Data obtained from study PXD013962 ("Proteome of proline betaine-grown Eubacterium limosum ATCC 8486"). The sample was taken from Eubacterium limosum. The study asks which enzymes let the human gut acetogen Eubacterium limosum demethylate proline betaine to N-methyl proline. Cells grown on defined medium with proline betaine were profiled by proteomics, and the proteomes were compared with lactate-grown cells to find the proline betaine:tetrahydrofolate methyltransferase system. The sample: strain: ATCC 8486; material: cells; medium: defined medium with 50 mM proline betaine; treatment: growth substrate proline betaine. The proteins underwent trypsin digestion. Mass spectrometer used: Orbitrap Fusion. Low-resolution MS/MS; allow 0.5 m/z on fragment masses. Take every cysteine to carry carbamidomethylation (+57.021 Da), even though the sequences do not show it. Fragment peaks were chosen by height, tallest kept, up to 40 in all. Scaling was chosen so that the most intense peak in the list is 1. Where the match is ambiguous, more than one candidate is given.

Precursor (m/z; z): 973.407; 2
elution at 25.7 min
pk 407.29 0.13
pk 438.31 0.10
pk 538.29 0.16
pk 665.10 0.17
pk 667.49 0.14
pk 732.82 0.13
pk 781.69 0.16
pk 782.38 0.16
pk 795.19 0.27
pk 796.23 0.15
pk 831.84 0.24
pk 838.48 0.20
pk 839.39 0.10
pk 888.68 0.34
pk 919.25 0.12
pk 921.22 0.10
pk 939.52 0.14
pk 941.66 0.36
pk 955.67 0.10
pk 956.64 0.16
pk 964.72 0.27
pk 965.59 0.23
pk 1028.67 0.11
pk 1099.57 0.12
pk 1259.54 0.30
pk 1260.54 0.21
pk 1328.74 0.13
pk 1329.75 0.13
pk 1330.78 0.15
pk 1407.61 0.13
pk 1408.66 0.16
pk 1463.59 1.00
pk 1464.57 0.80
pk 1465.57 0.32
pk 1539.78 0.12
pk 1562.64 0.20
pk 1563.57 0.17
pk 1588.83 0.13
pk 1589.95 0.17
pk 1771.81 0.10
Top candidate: GINVVGM(+15.99)CCTGNEMTMR
Assignment confidence: near certain
Modifications: oxidation on M7; Elemental formula: C74H128N24O27S5; Calculated mass: 1944.7984 Da; Intensity explained: 56%; Neutral mass: 1944.799 Da
Peak labels: 407.29 y3; 538.29 y4; 667.49 y5; 838.48 y7; 839.39 y7 M+1; 888.68 y15^2; 939.52 y8; 964.72 prec-H2O^2; 1099.57 y9; 1259.54 y10; 1260.54 y10 M+1; 1408.66 b13; 1463.59 y12; 1464.57 y12 M+1; 1539.78 b14; 1562.64 y13; 1563.57 y13 M+1; 1771.81 b16